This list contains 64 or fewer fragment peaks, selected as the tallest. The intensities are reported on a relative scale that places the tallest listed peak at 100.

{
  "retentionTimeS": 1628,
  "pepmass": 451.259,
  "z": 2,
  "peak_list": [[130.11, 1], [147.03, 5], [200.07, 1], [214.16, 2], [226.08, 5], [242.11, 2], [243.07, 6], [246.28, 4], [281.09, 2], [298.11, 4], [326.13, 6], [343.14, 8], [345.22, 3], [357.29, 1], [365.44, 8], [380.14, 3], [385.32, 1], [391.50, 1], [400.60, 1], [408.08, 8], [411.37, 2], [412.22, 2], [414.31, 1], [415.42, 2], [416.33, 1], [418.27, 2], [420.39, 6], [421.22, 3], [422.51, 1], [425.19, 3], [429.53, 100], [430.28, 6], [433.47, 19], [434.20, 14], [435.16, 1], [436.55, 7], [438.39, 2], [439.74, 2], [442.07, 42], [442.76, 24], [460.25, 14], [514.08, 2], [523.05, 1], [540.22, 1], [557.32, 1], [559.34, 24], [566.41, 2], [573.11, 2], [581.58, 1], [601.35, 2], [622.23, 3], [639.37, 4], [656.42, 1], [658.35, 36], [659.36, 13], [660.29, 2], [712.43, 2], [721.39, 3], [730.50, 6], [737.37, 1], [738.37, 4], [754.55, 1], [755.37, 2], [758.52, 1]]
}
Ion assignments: 147.03 y1 +K, 246.28 y2 +V, 345.22 y3 +V, 460.25 y4 +D, 559.34 y5 +V, 730.50 y6 +K(carb), 343.14 b3 +GNK(carb), 326.13 b3-NH3, 425.19 b4-NH3, 639.37 b6-NH3, 738.37 b7-NH3
Putative peptide: GNK(carb)VDVVK 90%
Modified residues: carbamylation on K3; Molecular formula: C38H68N12O13; Explained intensity: 18%; Bonds covered: 6 of 7; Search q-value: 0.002; Source protein: Dihydrolipoyl dehydrogenase (pdhD, P21880); Neutral mass: 900.503 Da; Stretches of unproven order: G1-N2

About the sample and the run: Species: Bacillus subtilis subsp. subtilis str. 168. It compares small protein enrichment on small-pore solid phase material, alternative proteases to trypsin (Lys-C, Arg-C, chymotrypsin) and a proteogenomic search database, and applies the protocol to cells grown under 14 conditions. The sample: strain: 168 trp+; material: cells; extract: Lys-C digest; method: LTQ Orbitrap Elite, CID. Protein cleavage by trypsin. Fragmentation mode: CID. Fragment tolerance: 0.5 m/z.